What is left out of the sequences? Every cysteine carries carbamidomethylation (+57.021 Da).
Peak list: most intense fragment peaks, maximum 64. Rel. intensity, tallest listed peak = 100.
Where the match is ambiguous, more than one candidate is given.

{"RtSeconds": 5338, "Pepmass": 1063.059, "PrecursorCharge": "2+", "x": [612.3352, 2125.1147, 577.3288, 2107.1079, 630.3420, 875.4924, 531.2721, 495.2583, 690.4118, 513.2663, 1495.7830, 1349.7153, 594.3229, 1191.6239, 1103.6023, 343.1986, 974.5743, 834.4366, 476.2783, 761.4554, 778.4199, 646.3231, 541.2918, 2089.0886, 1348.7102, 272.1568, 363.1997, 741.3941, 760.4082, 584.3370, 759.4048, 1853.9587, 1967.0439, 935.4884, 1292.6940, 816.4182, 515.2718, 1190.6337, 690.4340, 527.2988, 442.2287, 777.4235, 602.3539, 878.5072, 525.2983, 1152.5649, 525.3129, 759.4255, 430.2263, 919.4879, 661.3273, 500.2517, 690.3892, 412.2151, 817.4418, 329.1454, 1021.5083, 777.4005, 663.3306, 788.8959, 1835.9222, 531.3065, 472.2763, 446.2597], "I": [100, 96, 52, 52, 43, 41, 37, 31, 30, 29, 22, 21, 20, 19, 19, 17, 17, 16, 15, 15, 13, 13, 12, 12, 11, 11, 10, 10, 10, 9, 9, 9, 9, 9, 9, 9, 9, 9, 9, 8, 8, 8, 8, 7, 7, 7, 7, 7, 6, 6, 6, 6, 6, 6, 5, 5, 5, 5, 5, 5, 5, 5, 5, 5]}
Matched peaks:
363.1997  y3 +TSR
476.2783  y4 +L
577.3288  y5 +T
690.4118  y6 +L
761.4554  y7 +A
875.4924  y8 +N
974.5743  y9 +V
1103.6023  y10 +E
1190.6337  y11 +S
1348.7102  y13 +GT
1495.7830  y14 +F
1853.9587  y18
1967.0439  y19 +L
272.1568  b3 +SAL
343.1986  b4 +A
430.2263  b5 +S
531.2721  b6 +T
630.3420  b7 +V
777.4235  b8 +F
834.4366  b9 +G
935.4884  b10 +T
1835.9222  y18-H2O
412.2151  b5-H2O
513.2663  b6-H2O
612.3352  b7-H2O
759.4048  b8-H2O
816.4182  b9-H2O
602.3539  a7
2125.1147  precursor
Leading candidate: SALASTVFGTSEVNALTLTSR
ID confidence: 99%
Other candidates: none in contention
Modified residues: none | Residues whose order the peaks leave open: S1-A2, T19-R21

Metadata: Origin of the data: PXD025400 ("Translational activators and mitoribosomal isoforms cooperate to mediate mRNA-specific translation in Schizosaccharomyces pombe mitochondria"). Sampled organism(s): Schizosaccharomyces pombe 927. Anti-cMyc immunoprecipitation from mitochondria (Mg2+), short SDS-PAGE migration, Coomassie staining, in-gel trypsin digestion; nanoElute C18 Aurora column 100 min gradient, timsTOF Pro PASEF DDA, m/z 100-1700. Conditions of this sample: material: mitochondria; extract: anti-cMyc immunoprecipitate. Digested with trypsin. Acquisition instrument: timsTOF Pro.